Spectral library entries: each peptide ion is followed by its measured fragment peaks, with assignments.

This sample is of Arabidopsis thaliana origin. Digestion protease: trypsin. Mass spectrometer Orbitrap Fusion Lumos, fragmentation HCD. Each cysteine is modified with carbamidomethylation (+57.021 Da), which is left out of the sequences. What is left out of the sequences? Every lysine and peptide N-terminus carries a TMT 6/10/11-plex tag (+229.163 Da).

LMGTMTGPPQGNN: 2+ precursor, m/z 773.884
BEGIN PEAKS
1243.638  83 = b10+
1018.523  81 = b8+
921.475  999 = b7+
903.465  261 = b7-H2O+
877.454  77
864.452  438 = b6+
863.437  96
844.417  103
836.457  104 = a6+
820.431  102
763.405  421 = b5+
751.408  89
735.411  111 = a5+
730.374  91
701.441  78
632.365  443 = b4+
626.290  228 = y6+
617.289  91
609.264  182 = y6-NH3+
604.370  89 = a4+
572.397  109
531.318  99 = b3+
529.238  123 = y5+
512.211  99 = y5-NH3+
489.361  190
474.296  158 = b2+
452.236  126
423.725  180
380.194  84 = int GPPQ
376.276  428
343.255  185 = b1+
323.172  134 = int PPQ
248.181  90
230.170  404 = cleaved tag
226.119  107 = int PQ
212.139  81
178.317  84
178.307  207
155.082  92 = int GP
133.061  122 = y1+
END PEAKS
Probability: 99%

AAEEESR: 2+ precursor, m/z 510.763
BEGIN PEAKS
863.392  549
862.521  134
862.393  256
847.380  84
846.402  92 = b6+
845.374  89
791.486  193
791.354  143
759.375  259 = b5+
731.378  91 = a5+
718.352  161
717.363  204
689.368  85
630.332  256 = b4+
589.305  73
588.319  123
520.239  71 = y4+
501.815  225
501.325  86
501.289  146 = b3+
480.314  251
460.262  123
432.278  304
414.858  82
376.276  122
304.162  347
301.208  87 = b1+
272.192  148
269.125  78
262.152  336 = y2+
248.181  220
245.125  88 = y2-NH3+
230.171  999 = cleaved tag
188.160  159
178.316  107
178.306  100
175.119  601 = y1+
158.093  143 = y1-NH3+
112.087  84 = Imm-R-NH3
110.071  85
END PEAKS
Probability: 99%

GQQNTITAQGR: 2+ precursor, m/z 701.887
BEGIN PEAKS
1245.639  999
1244.636  323
1231.621  111
1228.627  173
1227.610  99
1173.600  188
1116.578  109 = y10+
1043.575  123 = b8+
988.517  114 = y9+
972.532  219 = b7+
871.487  206 = b6+
860.460  208 = y8+
758.401  403 = b5+
746.419  123 = y7+
730.406  93 = a5+
693.377  315 = parent-NH3++
692.882  114 = parent-H2O++
680.373  196
679.873  157
657.353  236 = b4+
543.310  200 = b3+
532.285  141 = y5+
431.237  152 = y4+
415.252  224 = b2+
387.256  149 = a2+
379.705  193
370.698  102
343.173  95 = y3-NH3+
326.147  107
287.192  226 = b1+
232.140  155 = y2+
230.170  481 = cleaved tag
178.316  177
178.306  237
175.119  281 = y1+
158.092  176 = y1-NH3+
148.660  139
148.652  203
148.642  243
148.633  136
END PEAKS
Probability: 99%

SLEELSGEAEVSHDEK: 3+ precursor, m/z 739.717
BEGIN PEAKS
1373.692  146 = b11+
1274.624  574 = b10+
1145.584  254 = b9+
1074.546  527 = b8+
1030.021  146
1018.569  371
958.462  141
945.506  390 = b7+
943.500  266 = y6+
888.483  416 = b6+
873.557  334
844.433  999 = y5+
801.453  445 = b5+
757.402  515 = y4+
733.709  247 = parent-H2O+++
688.368  482 = b4+
672.391  203
622.354  530
620.344  837 = y3+
575.370  400
572.294  143 = y8++
559.327  180 = b3+
543.767  226
537.777  176
505.317  588 = y2+
504.333  137
479.737  212
472.255  184 = y6++
464.252  175
423.195  540
422.721  315 = y5++
409.197  176
379.205  731 = y4++
376.275  683 = y1+
358.673  147
248.180  217
230.170  748 = cleaved tag
178.315  414
178.305  241
110.071  301 = Imm-H
END PEAKS
Probability: 99%

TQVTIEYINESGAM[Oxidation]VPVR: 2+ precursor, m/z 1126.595
BEGIN PEAKS
1729.911  69 = y16-CH4SO+
1694.839  31 = y15+
1630.842  124 = y15-CH4SO+
1529.794  60 = y14-CH4SO+
1420.751  38 = b10+
1416.713  133 = y13-CH4SO+
1291.706  43 = b9+
1287.668  106 = y12-CH4SO+
1177.668  93 = b8+
1124.604  58 = y11-CH4SO+
1119.088  39
1094.595  999 = parent-CH4SO++
1094.093  41
1086.085  111
1085.588  70
1072.582  51
1064.583  134 = b7+
1036.584  40 = a7+
1011.524  67 = y10-CH4SO+
901.520  184 = b6+
772.478  109 = b5+
768.438  77 = y8-CH4SO+
744.483  33 = a5+
659.393  177 = b4+
558.346  164 = b3+
530.351  67 = a3+
470.310  43 = y4+
459.277  232 = b2+
453.283  30 = y4-NH3+
431.283  32 = a2+
371.240  86 = y3+
369.224  44
354.214  87 = y3-NH3+
331.218  110 = b1+
303.223  48 = a1+
258.169  33
230.170  116 = cleaved tag
211.034  106
178.314  91
175.119  62 = y1+
END PEAKS
Probability: 99%